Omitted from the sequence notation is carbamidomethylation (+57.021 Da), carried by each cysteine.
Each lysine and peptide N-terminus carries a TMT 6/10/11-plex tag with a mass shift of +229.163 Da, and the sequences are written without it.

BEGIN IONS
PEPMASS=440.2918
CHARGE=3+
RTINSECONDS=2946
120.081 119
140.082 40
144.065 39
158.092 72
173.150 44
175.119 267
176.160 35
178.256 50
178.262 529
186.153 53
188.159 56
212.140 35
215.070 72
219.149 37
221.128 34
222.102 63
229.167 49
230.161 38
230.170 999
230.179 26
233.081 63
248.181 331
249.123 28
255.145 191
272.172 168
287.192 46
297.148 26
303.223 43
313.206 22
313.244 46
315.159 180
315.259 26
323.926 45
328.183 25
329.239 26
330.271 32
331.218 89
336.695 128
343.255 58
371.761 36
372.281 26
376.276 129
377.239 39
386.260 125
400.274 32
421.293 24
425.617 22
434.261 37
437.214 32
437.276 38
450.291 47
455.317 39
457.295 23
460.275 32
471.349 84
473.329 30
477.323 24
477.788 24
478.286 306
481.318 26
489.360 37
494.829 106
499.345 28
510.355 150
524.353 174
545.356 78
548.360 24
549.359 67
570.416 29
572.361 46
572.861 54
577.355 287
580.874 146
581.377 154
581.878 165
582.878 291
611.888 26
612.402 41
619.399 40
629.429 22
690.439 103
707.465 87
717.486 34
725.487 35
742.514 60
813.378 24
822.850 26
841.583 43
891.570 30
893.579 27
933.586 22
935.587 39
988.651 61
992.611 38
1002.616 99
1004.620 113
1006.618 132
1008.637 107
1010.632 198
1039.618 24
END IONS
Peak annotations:
immonium F 120.081
y1-NH3 158.092
y1 175.119
intact tag 230.170
y2-NH3 255.145
y2 272.172
a1 303.223
b1 331.218
y4++ 371.761
y5++ 421.293
a2 450.291
b2-H2O 460.275
b2 478.286
y6++ 494.829
b5++ 524.353
a3 549.359
internal-VLK 570.416
b3 577.355
y3-NH3 612.402
y3 629.429
b4 690.439
internal-FVLK 717.486
y4-NH3 725.487
y4 742.514
y5 841.583
y6 988.651
Peptide call: TFVLKPR, probability 99%
Mods: only the fixed ones
Backbone bonds with an ion: 6 of 6
Order not shown by the fragments: none

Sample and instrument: The sample was prepared from Cricetulus griseus. Digestion: trypsin. Acquisition details: instrument Orbitrap Fusion Lumos, fragmentation HCD.